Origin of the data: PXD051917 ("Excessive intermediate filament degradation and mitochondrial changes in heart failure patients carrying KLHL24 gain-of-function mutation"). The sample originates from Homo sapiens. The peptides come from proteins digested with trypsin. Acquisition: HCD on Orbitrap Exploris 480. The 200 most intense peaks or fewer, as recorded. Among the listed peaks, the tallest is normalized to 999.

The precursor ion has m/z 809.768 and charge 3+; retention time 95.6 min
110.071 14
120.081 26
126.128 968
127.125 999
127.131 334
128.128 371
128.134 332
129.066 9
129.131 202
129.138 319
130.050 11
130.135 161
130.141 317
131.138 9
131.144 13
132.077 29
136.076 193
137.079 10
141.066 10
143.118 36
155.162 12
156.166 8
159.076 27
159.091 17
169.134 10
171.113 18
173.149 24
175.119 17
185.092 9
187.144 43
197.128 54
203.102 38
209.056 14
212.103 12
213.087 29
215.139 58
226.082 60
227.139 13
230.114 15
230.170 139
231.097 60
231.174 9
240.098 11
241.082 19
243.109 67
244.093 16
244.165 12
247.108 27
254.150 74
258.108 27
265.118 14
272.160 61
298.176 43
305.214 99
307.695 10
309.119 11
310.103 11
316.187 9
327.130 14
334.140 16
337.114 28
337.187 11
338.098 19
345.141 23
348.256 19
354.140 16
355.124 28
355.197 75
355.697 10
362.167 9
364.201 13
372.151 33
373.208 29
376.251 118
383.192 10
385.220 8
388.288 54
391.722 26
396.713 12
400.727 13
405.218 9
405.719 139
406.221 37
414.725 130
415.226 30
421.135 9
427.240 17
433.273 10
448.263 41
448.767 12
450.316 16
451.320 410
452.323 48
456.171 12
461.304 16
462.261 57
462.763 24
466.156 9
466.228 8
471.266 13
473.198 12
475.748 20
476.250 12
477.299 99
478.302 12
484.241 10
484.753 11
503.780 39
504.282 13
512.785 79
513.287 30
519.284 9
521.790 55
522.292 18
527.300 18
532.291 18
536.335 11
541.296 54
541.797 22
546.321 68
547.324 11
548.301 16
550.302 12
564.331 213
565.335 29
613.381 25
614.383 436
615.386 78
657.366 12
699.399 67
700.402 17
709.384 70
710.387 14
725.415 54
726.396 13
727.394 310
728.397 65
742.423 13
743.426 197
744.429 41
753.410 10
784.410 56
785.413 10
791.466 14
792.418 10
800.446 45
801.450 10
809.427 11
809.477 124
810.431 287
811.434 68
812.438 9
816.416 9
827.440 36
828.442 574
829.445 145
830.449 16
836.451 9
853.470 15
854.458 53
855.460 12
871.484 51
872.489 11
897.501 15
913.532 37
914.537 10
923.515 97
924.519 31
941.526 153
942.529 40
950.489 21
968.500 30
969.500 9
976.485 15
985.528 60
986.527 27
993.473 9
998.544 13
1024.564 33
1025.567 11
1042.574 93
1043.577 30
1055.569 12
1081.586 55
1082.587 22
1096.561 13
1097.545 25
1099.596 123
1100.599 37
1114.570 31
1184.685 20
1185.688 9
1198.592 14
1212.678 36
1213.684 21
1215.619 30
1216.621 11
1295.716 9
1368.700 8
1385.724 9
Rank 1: (+304.21)-ATSYTITGLTENQEYK(+304.21) [secure]
Modified residues: a TMTpro tag on the N-terminus and a TMTpro tag on K16 | Molecular formula: C95[13C]14H173N21[15N]4O36 | Theoretical neutral mass: 2426.2826 Da | Matched intensity: 79% | Bond coverage: 15 of 15 | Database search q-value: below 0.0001 | Source protein: Titin (TTN, Q8WZ42) | Residues: 22740-22755 | Protein's organism: Homo sapiens | Measured neutral mass: 2426.282 Da | Residues whose order the peaks leave open: none
Assignments:
* 127.125 = reporter ion
* 126.128 = reporter ion
* 828.442 = b_5
* 614.383 = y_2
* 451.320 = y_1
* 128.128 = reporter ion
* 127.131 = reporter ion
* 128.134 = reporter ion
* 129.138 = reporter ion
* 130.141 = reporter ion
* 727.394 = b_4
* 564.331 = b_3
* 129.131 = reporter ion
* 743.426 = y_3
* 136.076 = Imm-Y
* 130.135 = reporter ion
* 941.526 = b_6
* 829.445 = b_5 13C
* 1099.596 = b_8
* 376.251 = b_1
* 305.214 = whole tag
* 477.299 = b_2
* 923.515 = b_6-H2O
* 1042.574 = b_7
* 615.386 = y_2 13C
* 254.150 = int ITG-H2O
* 709.384 = b_4-H2O
* 546.321 = b_3-H2O
* 243.109 = int NQ
* 699.399 = a_4
* 728.397 = b_4 13C
* 272.160 = int ITG
* 226.082 = int EN-H2O
* 231.097 = int TE
* 985.528 = y_5
* 215.139 = int TI
* 1081.586 = b_8-H2O
* 197.128 = int TI-H2O
* 725.415 = y_3-H2O
* 854.458 = y_4-NH3
* 871.484 = y_4
* 452.323 = y_1 13C
* 800.446 = a_5
* 298.176 = int TIT-H2O
* 187.144 = int TI-CO
* 744.429 = y_3 13C
* 942.529 = b_6 13C
* 203.102 = int TE-CO
* 913.532 = a_6
* 1100.599 = b_8 13C
* 1212.678 = b_9
* 143.118 = int GL-CO
* 372.151 = int ENQ
* 1024.564 = b_7-H2O
* 1114.570 = y_6
* 924.519 = b_6-H2O 13C
* 968.500 = y_5-NH3
* 1043.577 = b_7 13C
* 1215.619 = y_7
* 565.335 = b_3 13C
* 213.087 = int TE-H2O
* 373.208 = int TITG
* 258.108 = int QE
* 247.108 = int YT-H2O
* 159.076 = int TG
* 986.527 = y_5 13C
* 1097.545 = y_6-NH3
* 345.141 = int TEN
* 1082.587 = b_8-H2O 13C
* 1213.684 = b_9 13C
* 1184.685 = a_9
* 348.256 = a_1
* 171.113 = int GL
* 427.240 = y_4-H2O^2
* 700.402 = a_4 13C
* 830.449 = b_5 13C2
* 354.140 = int ENQ-H2O
* 244.093 = int EN
* 853.470 = y_4-H2O
* 230.114 = int QE-CO
* 710.387 = b_4-H2O 13C
* 327.130 = int TEN-H2O
* 265.118 = int YT
* 1198.592 = y_7-NH3
* 726.396 = y_3-NH3
* 1096.561 = y_6-H2O
* 131.144 = reporter ion
* 478.302 = b_2 13C
* 855.460 = y_4-NH3 13C
* 473.198 = int TENQ
* 536.335 = a_3
* 547.324 = b_3-H2O 13C
* 240.098 = int QE-H2O
* 1216.621 = y_7 13C
* 872.489 = y_4 13C
* 484.753 = y_5-NH3^2
* 1025.567 = b_7-H2O 13C
* 914.537 = a_6 13C
* 307.695 = y_2^2
* 137.079 = Imm-Y 13C
* 141.066 = int TG-H2O
* 801.450 = a_5 13C
* 1385.724 = y_9
* 316.187 = int TIT
* 969.500 = y_5-NH3 13C
* 131.138 = reporter ion
* 1295.716 = b_10-H2O
* 1185.688 = a_9 13C
* 1368.700 = y_9-NH3